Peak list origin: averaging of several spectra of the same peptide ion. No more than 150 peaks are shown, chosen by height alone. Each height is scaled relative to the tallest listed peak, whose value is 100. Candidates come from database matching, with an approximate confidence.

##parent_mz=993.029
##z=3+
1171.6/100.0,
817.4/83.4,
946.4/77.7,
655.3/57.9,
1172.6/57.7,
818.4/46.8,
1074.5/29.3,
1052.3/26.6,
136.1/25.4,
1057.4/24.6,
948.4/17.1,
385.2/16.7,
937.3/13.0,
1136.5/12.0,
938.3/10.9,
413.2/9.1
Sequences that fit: {"GPAGFPGAGGGDS[Phospho]GS[Phospho]DDDEPQEYYTGGEK": "60%"}
Assignments: 136.1: immonium Y, 385.2: b10(2+), 413.2: b5-17, 655.3: b8, 817.4: y7, 818.4: y7+i, 946.4: y8, 1057.4: y9-17, 1074.5: y9, 1171.6: y10, 1172.6: y10+i

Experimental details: Biological source: Zea mays. Fragmentation by HCD. Fragment tolerance: 0.5 m/z.